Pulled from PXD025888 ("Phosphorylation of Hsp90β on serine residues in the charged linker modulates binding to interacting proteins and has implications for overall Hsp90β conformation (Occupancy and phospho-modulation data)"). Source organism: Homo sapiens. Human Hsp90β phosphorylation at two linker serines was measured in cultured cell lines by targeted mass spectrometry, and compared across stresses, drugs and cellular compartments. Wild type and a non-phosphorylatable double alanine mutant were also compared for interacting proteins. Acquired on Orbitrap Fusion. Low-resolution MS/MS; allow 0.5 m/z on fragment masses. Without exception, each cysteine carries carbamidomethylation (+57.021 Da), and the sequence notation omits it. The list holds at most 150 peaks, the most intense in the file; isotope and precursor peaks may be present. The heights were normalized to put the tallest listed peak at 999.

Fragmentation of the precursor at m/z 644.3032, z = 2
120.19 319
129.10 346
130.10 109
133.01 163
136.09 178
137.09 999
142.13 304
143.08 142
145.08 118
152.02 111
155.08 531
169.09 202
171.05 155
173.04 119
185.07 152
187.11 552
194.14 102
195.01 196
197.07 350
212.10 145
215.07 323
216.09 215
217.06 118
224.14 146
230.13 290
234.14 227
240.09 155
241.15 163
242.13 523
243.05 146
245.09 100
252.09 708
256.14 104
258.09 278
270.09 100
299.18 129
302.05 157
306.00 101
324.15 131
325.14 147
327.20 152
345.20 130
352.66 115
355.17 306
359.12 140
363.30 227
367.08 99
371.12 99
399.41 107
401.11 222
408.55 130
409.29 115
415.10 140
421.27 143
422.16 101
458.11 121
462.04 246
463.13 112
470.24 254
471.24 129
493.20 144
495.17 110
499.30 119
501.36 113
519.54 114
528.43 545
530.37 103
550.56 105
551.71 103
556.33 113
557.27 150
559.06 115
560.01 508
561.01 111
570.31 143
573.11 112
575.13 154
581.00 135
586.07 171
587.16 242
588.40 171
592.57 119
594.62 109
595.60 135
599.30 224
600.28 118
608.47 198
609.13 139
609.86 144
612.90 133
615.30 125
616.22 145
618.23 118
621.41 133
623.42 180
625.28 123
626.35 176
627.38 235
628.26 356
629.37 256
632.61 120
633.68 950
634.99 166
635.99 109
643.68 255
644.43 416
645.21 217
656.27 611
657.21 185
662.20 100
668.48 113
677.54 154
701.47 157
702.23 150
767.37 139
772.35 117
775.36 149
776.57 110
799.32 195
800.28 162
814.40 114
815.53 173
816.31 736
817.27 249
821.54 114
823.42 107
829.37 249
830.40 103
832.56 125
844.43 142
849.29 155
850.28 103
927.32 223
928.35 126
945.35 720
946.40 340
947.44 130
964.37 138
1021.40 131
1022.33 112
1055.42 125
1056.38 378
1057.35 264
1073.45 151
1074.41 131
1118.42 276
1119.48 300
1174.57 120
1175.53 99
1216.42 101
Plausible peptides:
  LTQECGEDLSK[Label:13C(6)15N(2)] (99%)
Precursor mass error: +1.1 ppm; Share of listed intensity explained: 26%; Cleavages seen: 9 of 10; Protein match: DNA-directed RNA polymerase III subunit RPC5 (POLR3E, Q9NVU0); Position in protein: 672-682
Peaks accounted for: [(137.09, "y1-H2O+"), (155.08, "y1+"), (187.11, "a2+"), (197.07, "b2-H2O+"), (215.07, "b2+"), (224.14, "y2-H2O+"), (242.13, "y2+"), (325.14, "b3-H2O+"), (355.17, "y3+"), (470.24, "y4+"), (599.30, "y5+"), (600.28, "y5+ isotope"), (656.27, "y6+"), (657.21, "y6+ isotope"), (799.32, "y7-NH3+"), (816.31, "y7+"), (817.27, "y7+ isotope"), (945.35, "y8+"), (946.40, "y8+ isotope"), (1055.42, "y9-H2O+"), (1073.45, "y9+"), (1074.41, "y9+ isotope")]